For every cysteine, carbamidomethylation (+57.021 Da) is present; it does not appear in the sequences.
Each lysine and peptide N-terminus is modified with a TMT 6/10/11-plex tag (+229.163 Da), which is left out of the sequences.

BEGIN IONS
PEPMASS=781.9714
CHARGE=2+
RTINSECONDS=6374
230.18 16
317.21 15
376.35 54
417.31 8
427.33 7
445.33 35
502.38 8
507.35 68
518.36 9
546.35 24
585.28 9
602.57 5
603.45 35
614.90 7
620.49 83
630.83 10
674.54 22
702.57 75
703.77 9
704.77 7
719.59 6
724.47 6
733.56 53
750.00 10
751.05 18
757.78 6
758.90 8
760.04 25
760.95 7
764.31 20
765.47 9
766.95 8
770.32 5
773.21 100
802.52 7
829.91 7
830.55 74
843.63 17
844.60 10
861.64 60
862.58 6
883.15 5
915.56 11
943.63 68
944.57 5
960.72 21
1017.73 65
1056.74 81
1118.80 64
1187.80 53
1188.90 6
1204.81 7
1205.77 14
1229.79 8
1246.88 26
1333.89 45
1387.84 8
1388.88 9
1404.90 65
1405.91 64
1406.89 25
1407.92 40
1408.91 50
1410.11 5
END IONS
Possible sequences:
  SQTGVQILMK (confident)
Theoretical neutral mass: 1561.9267 Da | Intensity explained: 68% | Source protein: Box C/D snoRNA protein 1 (ZNHIT6, Q9NWK9) | Residues: 397-406 | Organism: Homo sapiens | Stretches of unproven order: none
Labelled peaks: 376.35 (y1); 507.35 (y2); 620.49 (y3); 733.56 (y4); 861.64 (y5); 960.72 (y6); 1017.73 (y7); 1118.80 (y8); 1246.88 (y9); 317.21 (b1); 445.33 (b2); 546.35 (b3); 603.45 (b4); 702.57 (b5); 830.55 (b6); 943.63 (b7); 1056.74 (b8); 1187.80 (b9); 602.57 (y3-H2O); 843.63 (y5-H2O); 1229.79 (y9-NH3); 427.33 (b2-H2O); 585.28 (b4-H2O); 417.31 (a2); 518.36 (a3); 674.54 (a5); 802.52 (a6); 773.21 (prec-H2O++); 703.77 (b5 isotope); 862.58 (y5 isotope); 944.57 (b7 isotope); 1188.90 (b9 isotope)

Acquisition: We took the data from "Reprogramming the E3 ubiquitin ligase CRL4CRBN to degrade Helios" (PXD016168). Taxon: Homo sapiens. Recorded for this sample: run type: fraction series; strain: Jurkat; material: cells; health: T-cell acute lymphoblastic leukemia cell line; time: 4 hours; tmt channels: vehicle (DMSO) x3, ALV1 1 µM, ALV2 1 µM; fraction: 12. Digestion enzyme: trypsin. Run on Orbitrap Fusion Lumos, fragmented with CID. Fragment masses are of low resolution, good to about 0.5 m/z.